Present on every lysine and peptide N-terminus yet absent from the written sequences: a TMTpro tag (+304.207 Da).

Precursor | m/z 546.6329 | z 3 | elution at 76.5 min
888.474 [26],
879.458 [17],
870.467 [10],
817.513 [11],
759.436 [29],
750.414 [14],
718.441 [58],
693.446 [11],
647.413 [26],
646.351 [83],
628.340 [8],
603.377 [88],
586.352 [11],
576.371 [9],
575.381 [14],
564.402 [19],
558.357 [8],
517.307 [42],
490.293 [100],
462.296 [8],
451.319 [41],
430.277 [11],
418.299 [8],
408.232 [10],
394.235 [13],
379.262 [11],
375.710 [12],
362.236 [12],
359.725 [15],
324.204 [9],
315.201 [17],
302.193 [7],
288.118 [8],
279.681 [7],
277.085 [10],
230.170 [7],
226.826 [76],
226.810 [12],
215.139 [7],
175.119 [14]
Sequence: GQLM[Oxidation]EIESALAR
Probability: 99%
Next best: none
Molecular formula: C63[13C]7H121N17[15N]2O23S
Monoisotopic mass: 1636.8779 Da
Precursor mass error: -0.6 ppm
Explained intensity: 56%
Backbone bonds with an ion: 9 of 11
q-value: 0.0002
Protein match: DnaK deletion suppressor protein (dksA, Q6MHM2)
Location: 77-88
Species: Bdellovibrio bacteriovorus
Precursor neutral mass: 1636.877 Da
Peak labels: 175.12 (y1) | 277.09 (internal M[Oxidation]E) | 288.12 (internal ESA) | 362.24 (b1) | 430.28 (y4) | 462.30 (a2) | 490.29 (b2) | 517.31 (y5) | 575.38 (a3) | 586.35 (b3-NH3) | 603.38 (b3) | 628.34 (y6-H2O) | 646.35 (y6) | 750.41 (b4) | 759.44 (y7) | 870.47 (y8-H2O) | 879.46 (b5) | 888.47 (y8)
Probably mixed in: AVTAAVEELK, charge 3, m/z 547.00; its peaks: 451.32 (y1) | 564.40 (y2) | 576.37 (b3) | 693.45 (y3) | 718.44 (b5) | 817.51 (b6)

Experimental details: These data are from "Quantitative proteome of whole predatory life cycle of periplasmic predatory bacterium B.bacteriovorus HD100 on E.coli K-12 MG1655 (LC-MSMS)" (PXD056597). Taxonomy: Bdellovibrio bacteriovorus HD100. Recorded for this sample: strain: HD100 and K-12 MG1655; material: cell pellet; genotype: wild type; medium: Ca/HEPES buffer. The proteins had been digested by trypsin. Acquired on Orbitrap Fusion Lumos.